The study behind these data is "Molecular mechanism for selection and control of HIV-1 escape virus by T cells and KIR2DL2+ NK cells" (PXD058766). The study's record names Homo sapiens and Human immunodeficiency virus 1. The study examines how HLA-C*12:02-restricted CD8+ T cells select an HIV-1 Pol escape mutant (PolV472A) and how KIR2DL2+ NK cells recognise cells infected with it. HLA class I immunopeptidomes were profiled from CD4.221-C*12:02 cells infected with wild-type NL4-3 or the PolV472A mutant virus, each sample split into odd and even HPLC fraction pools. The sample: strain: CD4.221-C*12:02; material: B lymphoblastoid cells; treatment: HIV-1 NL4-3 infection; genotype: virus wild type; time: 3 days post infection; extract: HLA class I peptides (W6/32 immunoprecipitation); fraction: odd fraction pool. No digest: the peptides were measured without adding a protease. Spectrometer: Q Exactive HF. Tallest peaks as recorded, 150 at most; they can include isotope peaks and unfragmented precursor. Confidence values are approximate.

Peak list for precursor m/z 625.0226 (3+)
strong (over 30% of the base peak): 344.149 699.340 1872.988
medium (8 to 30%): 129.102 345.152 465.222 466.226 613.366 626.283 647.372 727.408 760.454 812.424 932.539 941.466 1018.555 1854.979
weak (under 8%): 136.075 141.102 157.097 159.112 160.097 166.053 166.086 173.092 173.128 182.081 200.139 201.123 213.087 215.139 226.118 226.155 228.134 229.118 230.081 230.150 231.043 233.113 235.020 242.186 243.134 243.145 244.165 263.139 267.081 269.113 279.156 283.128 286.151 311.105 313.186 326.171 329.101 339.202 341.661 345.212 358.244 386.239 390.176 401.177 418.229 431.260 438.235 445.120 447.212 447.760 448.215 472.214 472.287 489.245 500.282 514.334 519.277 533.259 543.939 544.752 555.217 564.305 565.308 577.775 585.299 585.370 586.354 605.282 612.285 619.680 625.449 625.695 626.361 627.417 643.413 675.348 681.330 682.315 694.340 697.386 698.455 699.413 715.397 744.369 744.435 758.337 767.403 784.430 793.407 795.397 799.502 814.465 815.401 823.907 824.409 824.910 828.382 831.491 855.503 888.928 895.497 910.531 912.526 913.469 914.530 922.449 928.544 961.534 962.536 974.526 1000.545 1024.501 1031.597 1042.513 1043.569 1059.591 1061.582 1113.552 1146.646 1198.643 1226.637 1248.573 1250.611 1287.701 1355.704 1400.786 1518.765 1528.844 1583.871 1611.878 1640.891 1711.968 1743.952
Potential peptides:
  RETLINKGFVEIQTPK	near certain
Molecular formula: C84H141N23O25
Calculated mass: 1872.0469 Da
Bonds covered: 12 of 15
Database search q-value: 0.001
Protein: Aspartate--tRNA ligase, cytoplasmic (DARS1, P14868)
Residues: 207-222
Observed mass: 1872.046 Da
Annotation:
ion	m/z
y1-H2O	129.102
y2-H2O	226.155
y4-H2O(2+)	228.134
y2	244.165
b2	286.151
y3	345.212
b8-H2O(2+)	447.760
a4	472.287
b4	500.282
a5	585.370
y5	586.354
b5	613.366
y6-H2O	697.386
a6	699.413
y6	715.397
b6	727.408
y7	814.465
b7	855.503
b8-NH3	895.497
b8	912.526
y8	961.534
y8 13C	962.536
y9-H2O	1000.545
y9	1018.555
a9	1031.597
b9	1059.591
y10	1146.646
b11	1287.701
b12	1400.786
b13	1528.844
b14-H2O	1611.878